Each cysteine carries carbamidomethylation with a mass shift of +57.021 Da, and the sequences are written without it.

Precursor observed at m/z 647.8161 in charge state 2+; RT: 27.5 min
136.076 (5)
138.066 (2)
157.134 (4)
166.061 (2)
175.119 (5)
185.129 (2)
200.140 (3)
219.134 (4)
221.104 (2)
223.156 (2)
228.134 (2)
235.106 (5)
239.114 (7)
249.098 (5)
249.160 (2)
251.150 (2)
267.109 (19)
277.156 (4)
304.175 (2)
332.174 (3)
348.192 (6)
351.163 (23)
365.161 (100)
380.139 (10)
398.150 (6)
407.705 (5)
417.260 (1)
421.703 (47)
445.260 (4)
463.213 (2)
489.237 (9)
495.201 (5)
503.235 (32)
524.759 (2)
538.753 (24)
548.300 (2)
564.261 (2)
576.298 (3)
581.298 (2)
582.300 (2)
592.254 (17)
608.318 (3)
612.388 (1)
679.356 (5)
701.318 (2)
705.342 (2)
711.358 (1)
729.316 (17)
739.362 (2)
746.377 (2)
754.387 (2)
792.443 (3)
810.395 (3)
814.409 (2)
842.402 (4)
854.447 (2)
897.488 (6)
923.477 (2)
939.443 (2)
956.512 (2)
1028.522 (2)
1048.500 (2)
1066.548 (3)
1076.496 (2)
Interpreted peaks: 219.134 (y2), 897.488 (y8), 1028.522 (y9), 267.109 (b2), 398.150 (b3), 495.201 (b4), 592.254 (b5), 729.316 (b6), 365.161 (b6++), 842.402 (b7), 421.703 (b7++), 503.235 (b8++), 1076.496 (b9), 538.753 (b9++), 249.098 (b2-H2O), 380.139 (b3-H2O), 239.114 (a2), 564.261 (a5), 701.318 (a6), 814.409 (a7), 1048.500 (a9), 157.134 (internal AI-CO), 185.129 (internal AI), 223.156 (internal HI-CO), 235.106 (internal YA), 249.160 (internal IY-CO), 251.150 (internal HI), 277.156 (internal IY), 332.174 (internal PPH), 348.192 (internal IYA), 463.213 (internal MPPH), 582.300 (internal PHIYA), 608.318 (internal PPHIY), 679.356 (internal PPHIYA), 136.076 (Y immonium)
Best hit: HEMPPHIYAIS (prob. 99%)
Formula: C59H87N15O16S
Monoisotopic mass: 1293.6176 Da
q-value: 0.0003
Protein match: Myosin-10 (MYH10, P35580)
Neutral mass: 1293.618 Da
Peptide ends: one end was not made by the enzyme

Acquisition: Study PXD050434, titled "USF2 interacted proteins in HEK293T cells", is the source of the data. The biological source of the sample is Homo sapiens. Recorded for this sample: strain: HEK293T; material: cells; genotype: overexpression of GFP-USF2; treatment: GFP-Trap pull-down (bait GFP-USF2); extract: GFP-Trap eluate. Digestion: trypsin. Acquisition: HCD on Orbitrap Exploris 240.